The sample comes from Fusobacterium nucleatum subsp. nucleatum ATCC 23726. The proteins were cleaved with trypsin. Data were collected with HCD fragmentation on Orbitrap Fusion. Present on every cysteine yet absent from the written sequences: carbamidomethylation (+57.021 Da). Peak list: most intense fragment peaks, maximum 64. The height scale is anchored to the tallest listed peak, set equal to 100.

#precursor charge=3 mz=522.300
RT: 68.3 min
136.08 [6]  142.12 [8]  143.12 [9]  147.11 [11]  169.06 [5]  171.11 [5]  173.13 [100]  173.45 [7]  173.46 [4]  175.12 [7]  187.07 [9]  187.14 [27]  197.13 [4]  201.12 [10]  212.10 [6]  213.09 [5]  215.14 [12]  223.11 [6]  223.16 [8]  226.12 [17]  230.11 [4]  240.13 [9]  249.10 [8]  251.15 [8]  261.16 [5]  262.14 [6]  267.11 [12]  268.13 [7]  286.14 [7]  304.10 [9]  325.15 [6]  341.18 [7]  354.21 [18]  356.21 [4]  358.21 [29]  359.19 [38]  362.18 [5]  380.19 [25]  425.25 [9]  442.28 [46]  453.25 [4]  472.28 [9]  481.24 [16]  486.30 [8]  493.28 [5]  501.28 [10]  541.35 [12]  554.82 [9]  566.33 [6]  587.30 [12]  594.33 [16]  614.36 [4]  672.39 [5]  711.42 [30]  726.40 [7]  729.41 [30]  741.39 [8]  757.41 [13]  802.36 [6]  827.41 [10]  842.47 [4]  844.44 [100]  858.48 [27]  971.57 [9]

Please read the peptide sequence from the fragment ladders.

The 3+ precursor ion, m/z 522.300, has neutral mass 1563.878 Da.

y series | from C-terminus | start H2O + H+ (19.018):
y1 147.11: +128.09 = K
y2 261.16: +114.05 = N
y3 358.21: +97.05 = P
y4 486.30: +128.09 = K
y5 614.36: +128.06 = Q
y6 711.42: +97.06 = P
y7 858.48: +147.06 = F
y8 971.57: +113.09 = L/I
From the last y ion to the intact peptide (MH+): 593.32 = a gap of unknown composition

b-ion series, N-terminus onward, starting at 1.007 (a proton):
b2 215.14: +214.13 = a gap that could be L/I + T
b? 594.33: +379.19 = a gap of unknown composition

These steps get as far as <gap 214.13><gap 379.19>LFPQKPNK, leaving the gaps open. Read L as L or I.

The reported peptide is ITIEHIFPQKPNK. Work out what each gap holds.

- IT: calculated 214.132, observed 214.13
- IEH: calculated 379.186, observed 379.19
Its calculated mass is 1563.877 Da, and the precursor gives 1563.878.

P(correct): 99%
Peak annotations: 147.11: y_1, 187.14: a_2, 197.13: b_2-H2O, 215.14: b_2, 261.16: y_2, 341.18: y_3-NH3, 354.21: int(PQK), 356.21: y_6++, 358.21: y_3, 362.18: int(IEH-H2O), 380.19: int(IEH), 481.24: int(TIEH), 486.30: y_4, 493.28: int(IEHI), 501.28: int(FPQK), 554.82: y_9++, 566.33: a_5, 594.33: b_5, 614.36: y_5, 711.42: y_6, 726.40: y_12++, 858.48: y_7, 971.57: y_8
Probably co-isolated: EGVGIDLPDK, charge 2, m/z 521.78; its peaks: 187.07: b_2, 262.14: y_2, 286.14: b_3, 359.19: y_3, 472.28: y_4, 587.30: y_5, 757.41: y_7